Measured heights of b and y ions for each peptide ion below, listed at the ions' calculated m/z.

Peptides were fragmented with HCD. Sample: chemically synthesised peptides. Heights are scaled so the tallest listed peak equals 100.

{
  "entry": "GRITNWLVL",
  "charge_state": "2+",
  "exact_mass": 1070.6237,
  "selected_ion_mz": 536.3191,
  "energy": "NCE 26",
  "ms2": [[132.10, 10, "y1"], [214.13, 1, "b2"], [231.17, 32, "y2"], [327.21, 1, "b3"], [344.25, 1, "y3"], [364.70, 22, "b6²⁺"], [421.24, 31, "b7²⁺"], [428.26, 1, "b4"], [470.77, 8, "b8²⁺"], [530.33, 1, "y4"], [542.30, 7, "b5"], [728.38, 66, "b6"], [841.47, 100, "b7"], [940.54, 22, "b8"]]
}

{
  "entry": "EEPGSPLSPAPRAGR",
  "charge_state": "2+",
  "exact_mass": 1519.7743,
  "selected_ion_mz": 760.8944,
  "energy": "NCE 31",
  "ms2": [[175.12, 3, "y1"], [232.14, 1, "y2"], [259.09, 3, "b2"], [303.18, 1, "y3"], [406.23, 1, "y8²⁺"], [500.20, 2, "b5"], [511.30, 10, "y10²⁺"], [554.81, 2, "y11²⁺"], [556.33, 2, "y5"], [583.33, 1, "y12²⁺"], [631.85, 100, "y13²⁺"], [696.37, 17, "y14²⁺"], [724.42, 5, "y7"], [811.45, 2, "y8"], [1021.59, 6, "y10"], [1165.64, 1, "y12"], [1262.70, 2, "y13"], [1346.67, 2, "b14"]]
}

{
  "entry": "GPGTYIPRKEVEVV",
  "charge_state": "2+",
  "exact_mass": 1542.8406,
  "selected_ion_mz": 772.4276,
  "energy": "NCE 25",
  "ms2": [[155.08, 4, "b2"], [212.10, 6, "b3"], [217.15, 4, "y2"], [313.15, 10, "b4"], [476.21, 7, "b5"], [589.30, 22, "b6"], [599.83, 11, "b11²⁺"], [664.35, 61, "b12²⁺"], [666.88, 6, "y11²⁺"], [713.89, 100, "b13²⁺"], [743.92, 7, "y13²⁺"], [955.56, 42, "y8"], [1068.64, 10, "y9"], [1231.70, 12, "y10"], [1327.70, 5, "b12"]]
}